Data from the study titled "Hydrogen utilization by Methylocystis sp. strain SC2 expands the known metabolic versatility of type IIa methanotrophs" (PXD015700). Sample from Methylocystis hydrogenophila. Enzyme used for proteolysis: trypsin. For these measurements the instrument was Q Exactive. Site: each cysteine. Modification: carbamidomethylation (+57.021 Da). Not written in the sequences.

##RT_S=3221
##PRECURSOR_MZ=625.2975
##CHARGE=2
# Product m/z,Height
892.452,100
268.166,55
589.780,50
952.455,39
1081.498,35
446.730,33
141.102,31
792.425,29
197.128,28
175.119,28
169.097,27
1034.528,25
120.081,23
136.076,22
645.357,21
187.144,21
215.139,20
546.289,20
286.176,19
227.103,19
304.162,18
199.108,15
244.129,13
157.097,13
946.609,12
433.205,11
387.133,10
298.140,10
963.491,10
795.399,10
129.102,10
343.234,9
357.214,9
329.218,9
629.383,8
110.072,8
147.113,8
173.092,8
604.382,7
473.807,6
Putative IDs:
* APECFVIEER	secure, 99%
PTMs: only the fixed ones | Calculated mass: 1248.5809 Da | Share of listed intensity explained: 45% | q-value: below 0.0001
Labelled peaks: 175.119 [y1] | 304.162 [y2] | 433.205 [y3] | 546.289 [y4] | 645.357 [y5] | 792.425 [y6] | 952.455 [y7] | 1081.498 [y8] | 589.780 [y9 2+] | 169.097 [b2] | 298.140 [b3] | 141.102 [a2] | 199.108 [int. PE-CO] | 227.103 [int. PE] | 387.133 [int. PEC] | 120.081 [immonium F]
Another precursor seems to contribute: ITAAPGSTFIDR [z=2] - 215.139 [b2] | 286.176 [b3] | 357.214 [b4] | 795.399 [y7] | 892.452 [y8] | 963.491 [y9] | 1034.528 [y10]